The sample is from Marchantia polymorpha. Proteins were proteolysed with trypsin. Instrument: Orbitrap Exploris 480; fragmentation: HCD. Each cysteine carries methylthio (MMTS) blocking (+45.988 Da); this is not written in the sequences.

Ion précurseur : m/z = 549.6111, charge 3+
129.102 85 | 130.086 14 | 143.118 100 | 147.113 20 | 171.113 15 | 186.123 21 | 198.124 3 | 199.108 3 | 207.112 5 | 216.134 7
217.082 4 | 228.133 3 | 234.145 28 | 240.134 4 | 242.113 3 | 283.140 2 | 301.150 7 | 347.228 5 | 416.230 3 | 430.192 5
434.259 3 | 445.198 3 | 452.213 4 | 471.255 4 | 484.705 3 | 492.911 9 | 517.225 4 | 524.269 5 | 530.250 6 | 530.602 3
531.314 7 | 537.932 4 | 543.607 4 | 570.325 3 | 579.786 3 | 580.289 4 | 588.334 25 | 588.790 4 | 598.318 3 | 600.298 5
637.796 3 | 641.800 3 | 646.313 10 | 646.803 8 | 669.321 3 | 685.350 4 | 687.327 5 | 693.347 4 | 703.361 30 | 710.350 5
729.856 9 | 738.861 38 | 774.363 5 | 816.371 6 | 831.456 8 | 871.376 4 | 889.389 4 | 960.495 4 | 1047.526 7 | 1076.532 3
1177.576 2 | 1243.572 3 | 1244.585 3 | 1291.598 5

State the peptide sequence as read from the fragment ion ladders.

The precursor sits at m/z 549.6111 with charge 3+, so the neutral mass is 1645.811 Da.

y fragments, read from the C-terminus, starting with one water and one proton (19.018):
y1 147.113: +128.095 = K
y2 234.145: +87.032 = S
y3 347.228: +113.083 = L/I
y4 434.259: +87.031 = S
y5 531.314: +97.055 = P
y6 588.334: +57.020 = G
y7 703.361: +115.027 = D
y8 831.456: +128.095 = K
y9 960.495: +129.039 = E
y10 1047.526: +87.031 = S
y12 1291.598: +244.072 = a gap (could be D + E, or M(+15.99) + P, in either order)
Last y ion to MH+: 355.22 = a gap, not read here

In the b series, reading runs from the N-terminus and begins at a proton (1.007):
b2 171.113: +170.106 = a gap (could be A + V, or G + L/I, in either order)
b3 228.133: +57.020 = G
b5 471.255: +243.122 = a gap (could be D + K, or R + S, in either order)
b6 600.298: +129.043 = E
b7 687.327: +87.029 = S
b8 816.371: +129.044 = E

Joining the ladders at b 228.133 and y 1291.598: 128.10 = K
Joining the ladders at b 471.255 and y 1291.598: 115.03 = D

So far the sequence reads [gap 170.106]GKDESEKDGPSLSK, with masses in place of the unread parts. Any L could be I.

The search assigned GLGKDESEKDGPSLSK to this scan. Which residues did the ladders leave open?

Gap 170.106 -> GL (170.106)
Total: 1645.816 Da calculated, 1645.811 Da from the precursor.

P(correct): 99%
Peaks accounted for: y1 (147.113), y2 (234.145), y3 (347.228), y4 (434.259), y5 (531.314), y6 (588.334), y7 (703.361), y8 (831.456), y8++ (416.230), y9 (960.495), y10 (1047.526), y10++ (524.269), y11++ (588.790), y12 (1291.598), y13++ (710.350), y14++ (738.861), y14+++ (492.911), y15+++ (530.602), b2 (171.113), b3 (228.133), b5 (471.255), b6 (600.298), b7 (687.327), b8 (816.371), b10++ (530.250), y1-H2O (129.102), y1-NH3 (130.086), y2-H2O (216.134), y6-H2O (570.325), y7-H2O (685.350), y11-H2O++ (579.786), y12-NH3++ (637.796), y14-H2O++ (729.856), b7-H2O (669.321), b13-H2O++ (641.800), a2 (143.118), prec-H2O+++ (543.607), GK internal (186.123), ES internal (217.082), GPS internal (242.113), GKD internal (301.150), GKDE internal (430.192), y11-H2O++ isotope (580.289)